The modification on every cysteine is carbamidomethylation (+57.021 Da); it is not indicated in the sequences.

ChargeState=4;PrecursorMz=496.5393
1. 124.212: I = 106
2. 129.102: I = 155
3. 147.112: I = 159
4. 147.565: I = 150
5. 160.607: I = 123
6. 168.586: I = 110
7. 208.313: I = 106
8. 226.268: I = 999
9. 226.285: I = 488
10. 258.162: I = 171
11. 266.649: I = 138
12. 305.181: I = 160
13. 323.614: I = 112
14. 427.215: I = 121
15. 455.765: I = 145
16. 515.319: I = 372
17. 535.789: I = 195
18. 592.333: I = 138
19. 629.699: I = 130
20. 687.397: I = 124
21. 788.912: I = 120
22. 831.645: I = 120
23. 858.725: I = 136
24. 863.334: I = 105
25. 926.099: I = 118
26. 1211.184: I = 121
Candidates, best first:
1. KVEDKEILDLLATPISAK, 90%
Molecular formula: C89H155N21O29
Calculated mass: 1982.1300 Da
Precursor mass error: -0.9 ppm
From protein: Peptidase M24 domain-containing protein (CHLRE_13g604650v5, A8JAW4)
Organism: Chlamydomonas reinhardtii
Residues the ladder does not order: K1-D9, A12-T13, P14-I15, S16-A17
Identified fragments:
* 515.319 = y5
* 535.789 = b9^2
* 258.162 = y5^2
* 305.181 = y3
* 147.112 = y1
* 129.102 = y1-H2O
* 592.333 = b10^2
* 687.397 = y7

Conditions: The study's record names Synechocystis sp. PCC 6803 and Chlamydomonas reinhardtii. Conditions of this sample: extract: co-immunoprecipitation eluate, in-gel trypsin digest. Peptides were generated by digestion with trypsin. The method of fragmentation was HCD.